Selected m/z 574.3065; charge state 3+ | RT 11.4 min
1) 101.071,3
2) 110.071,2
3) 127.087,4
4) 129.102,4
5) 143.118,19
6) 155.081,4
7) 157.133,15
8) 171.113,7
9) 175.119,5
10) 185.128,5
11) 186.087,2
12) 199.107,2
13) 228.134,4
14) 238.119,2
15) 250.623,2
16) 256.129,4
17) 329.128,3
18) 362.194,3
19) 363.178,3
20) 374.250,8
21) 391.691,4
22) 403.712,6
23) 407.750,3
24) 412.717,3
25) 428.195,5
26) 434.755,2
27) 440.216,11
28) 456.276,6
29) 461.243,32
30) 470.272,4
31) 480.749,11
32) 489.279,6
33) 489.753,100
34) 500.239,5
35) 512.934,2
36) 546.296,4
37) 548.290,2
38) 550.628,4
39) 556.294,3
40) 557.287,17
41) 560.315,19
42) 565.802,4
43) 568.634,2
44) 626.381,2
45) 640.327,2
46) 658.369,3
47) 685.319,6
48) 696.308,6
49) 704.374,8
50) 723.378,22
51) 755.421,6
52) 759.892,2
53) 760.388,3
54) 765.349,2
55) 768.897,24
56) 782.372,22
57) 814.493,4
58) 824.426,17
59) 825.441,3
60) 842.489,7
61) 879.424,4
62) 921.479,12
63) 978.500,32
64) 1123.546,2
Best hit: ALEKRPFPPGQHGMR
Reliability: 99%
PTMs: none
Chemical formula: C76H121N25O19S
Calculated mass: 1719.8991 Da
Intensity explained: 29%
Bond coverage: 11 of 14
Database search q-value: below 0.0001
Source protein: Small ribosomal subunit protein uS4 (rpsD, B2UNG3)
Residues: 25-39
Species: Akkermansia muciniphila
Measured neutral mass: 1719.898 Da
Explained peaks: 101.07 immonium Q, 110.07 immonium H, 157.13 a2, 175.12 y1, 185.13 b2, 250.62 y4^2, 363.18 y3, 391.69 y7^2, 440.22 y8^2, 470.27 b8^2, 500.24 y4, 512.93 y13^3, 550.63 y14^3, 568.63 precursor-NH3^3, 640.33 y11^2, 685.32 y6, 704.37 y12^2, 759.89 y13-H2O^2, 760.39 y13-NH3^2, 765.35 y7-NH3, 768.90 y13^2, 782.37 y7, 814.49 a7, 825.44 y14^2, 842.49 b7, 879.42 y8, 1123.55 y10
Likely co-fragmented peptide: GIGPTYADKAR, 2+, precursor 574.81. Ions: 171.11 b2, 228.13 b3, 374.25 y3, 489.28 y4, 560.32 y5, 723.38 y6, 824.43 y7, 921.48 y8, 978.50 y9

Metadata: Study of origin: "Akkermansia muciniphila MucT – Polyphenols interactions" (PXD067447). Sample from Akkermansia muciniphila ATCC BAA-835. Recorded for this sample: strain: MucT (ATCC BAA-835); material: cells; medium: basal medium; treatment: vehicle control; time: 21 h. Peptides were generated by digestion with trypsin. Peptides were fragmented with HCD and the spectra were recorded on Orbitrap Exploris 480.